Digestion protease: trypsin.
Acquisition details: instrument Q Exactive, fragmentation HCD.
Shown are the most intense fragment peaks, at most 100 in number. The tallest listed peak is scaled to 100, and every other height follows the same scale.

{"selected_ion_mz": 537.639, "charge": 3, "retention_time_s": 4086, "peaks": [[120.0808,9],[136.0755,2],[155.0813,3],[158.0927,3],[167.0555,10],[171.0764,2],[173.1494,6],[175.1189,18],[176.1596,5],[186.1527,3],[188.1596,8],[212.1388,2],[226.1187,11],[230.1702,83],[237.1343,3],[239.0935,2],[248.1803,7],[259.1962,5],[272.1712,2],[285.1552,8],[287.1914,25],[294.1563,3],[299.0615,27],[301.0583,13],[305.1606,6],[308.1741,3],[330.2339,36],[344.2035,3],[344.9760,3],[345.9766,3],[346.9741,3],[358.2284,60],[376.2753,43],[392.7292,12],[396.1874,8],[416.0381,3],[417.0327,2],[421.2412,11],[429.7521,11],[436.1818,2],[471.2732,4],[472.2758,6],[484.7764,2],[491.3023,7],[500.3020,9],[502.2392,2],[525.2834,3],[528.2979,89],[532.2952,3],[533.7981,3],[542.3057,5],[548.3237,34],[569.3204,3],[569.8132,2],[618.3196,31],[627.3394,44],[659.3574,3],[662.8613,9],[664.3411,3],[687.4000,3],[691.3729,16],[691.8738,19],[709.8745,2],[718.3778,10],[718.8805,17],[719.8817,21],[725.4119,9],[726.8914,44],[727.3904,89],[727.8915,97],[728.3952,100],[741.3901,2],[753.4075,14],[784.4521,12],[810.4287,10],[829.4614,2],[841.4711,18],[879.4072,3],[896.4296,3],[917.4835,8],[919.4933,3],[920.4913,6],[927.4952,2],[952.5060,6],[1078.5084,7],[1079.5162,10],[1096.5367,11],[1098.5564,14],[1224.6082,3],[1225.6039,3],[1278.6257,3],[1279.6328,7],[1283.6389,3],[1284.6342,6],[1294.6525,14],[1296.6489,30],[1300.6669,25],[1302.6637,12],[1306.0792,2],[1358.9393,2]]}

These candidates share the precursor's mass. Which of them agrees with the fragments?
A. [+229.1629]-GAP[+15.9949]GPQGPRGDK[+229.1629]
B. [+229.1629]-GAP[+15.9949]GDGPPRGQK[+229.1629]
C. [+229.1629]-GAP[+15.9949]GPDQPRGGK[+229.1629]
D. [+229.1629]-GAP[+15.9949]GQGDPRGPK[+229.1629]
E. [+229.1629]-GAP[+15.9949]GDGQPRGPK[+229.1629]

A. Per candidate, the matched b and y ions number 15 for A, 9 for B, 9 for C, 9 for D and 9 for E.

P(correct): 90%
Peak labels:
230.1702,intact tag
259.1962,a(1)+
287.1914,b(1)+
330.2339,a(2)+
344.2035,y(4)-NH3++
358.2284,b(2)+
376.2753,y(1)+
392.7292,y(5)-NH3++
396.1874,int P[+15.9949]GPQ
421.2412,y(6)-NH3++
429.7521,y(6)++
471.2732,b(3)+
484.7764,y(7)-H2O++
491.3023,y(2)+
500.3020,a(4)+
528.2979,b(4)+
532.2952,b(9)++
533.7981,y(8)-NH3++
542.3057,y(8)++
548.3237,y(3)+
618.3196,b(11)++
627.3394,y(10)++
662.8613,y(11)++
687.4000,y(4)-NH3+
725.4119,a(6)+
753.4075,b(6)+
784.4521,y(5)-NH3+
810.4287,b(7)+
841.4711,y(6)-NH3+